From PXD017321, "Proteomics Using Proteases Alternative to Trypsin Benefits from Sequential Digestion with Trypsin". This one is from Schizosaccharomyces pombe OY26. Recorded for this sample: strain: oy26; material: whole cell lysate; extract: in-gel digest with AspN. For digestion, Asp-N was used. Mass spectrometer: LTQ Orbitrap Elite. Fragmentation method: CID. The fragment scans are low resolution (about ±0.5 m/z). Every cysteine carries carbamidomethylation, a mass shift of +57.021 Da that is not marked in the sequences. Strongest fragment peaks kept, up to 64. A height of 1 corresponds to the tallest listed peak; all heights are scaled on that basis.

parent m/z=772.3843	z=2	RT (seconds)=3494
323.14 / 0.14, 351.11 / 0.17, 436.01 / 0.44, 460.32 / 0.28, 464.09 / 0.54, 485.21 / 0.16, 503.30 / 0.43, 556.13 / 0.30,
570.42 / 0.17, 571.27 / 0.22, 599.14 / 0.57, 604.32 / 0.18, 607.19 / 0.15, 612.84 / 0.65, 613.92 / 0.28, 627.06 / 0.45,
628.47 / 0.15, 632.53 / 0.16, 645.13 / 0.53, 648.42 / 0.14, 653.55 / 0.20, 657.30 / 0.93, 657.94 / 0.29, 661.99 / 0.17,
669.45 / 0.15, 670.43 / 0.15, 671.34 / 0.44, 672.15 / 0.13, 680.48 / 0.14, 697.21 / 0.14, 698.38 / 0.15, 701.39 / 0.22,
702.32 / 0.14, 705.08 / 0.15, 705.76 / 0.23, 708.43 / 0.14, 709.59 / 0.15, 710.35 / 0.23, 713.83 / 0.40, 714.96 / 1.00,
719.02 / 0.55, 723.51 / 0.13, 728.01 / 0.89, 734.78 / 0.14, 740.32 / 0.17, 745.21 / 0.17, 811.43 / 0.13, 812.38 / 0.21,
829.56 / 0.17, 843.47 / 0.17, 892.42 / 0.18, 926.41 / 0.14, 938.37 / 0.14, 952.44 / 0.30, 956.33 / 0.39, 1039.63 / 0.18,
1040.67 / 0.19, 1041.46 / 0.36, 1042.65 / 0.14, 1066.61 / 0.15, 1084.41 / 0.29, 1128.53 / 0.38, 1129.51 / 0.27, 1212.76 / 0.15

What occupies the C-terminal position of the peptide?
That is alanine (A).

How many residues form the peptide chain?
14 residues.

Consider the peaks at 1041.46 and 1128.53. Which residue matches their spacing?
The two peaks differ by 87.07; this matches serine (S), residue mass 87.03.

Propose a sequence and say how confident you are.
DDGKSPDQIQKELA
Reliability: 99%

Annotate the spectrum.
  460.32 y4+
  485.21 b5-H2O+
  503.30 b5+
  571.27 y5-NH3+
  657.30 y12++
  671.34 b12++
  697.21 b7-H2O+
  701.39 y6+
  714.96 y13++
  728.01 b13++
  811.43 y7-H2O+
  812.38 y7-NH3+
  926.41 y8-H2O+
  938.37 b9-H2O+
  956.33 b9+
  1041.46 y9+
  1042.65 y9+ iso1
  1084.41 b10+
  1128.53 y10+
  1129.51 y10+ iso1

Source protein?
Vigilin 1 (vgl1, O59810), residues 629 to 642.

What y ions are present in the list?
y4, y6, y9, y10, y12 and y13.

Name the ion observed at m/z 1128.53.
For m/z 1128.53, the assignment is y10+: the last 10 residues (SPDQIQKELA), charge 1+.

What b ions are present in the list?
b5, b9, b10, b12 and b13.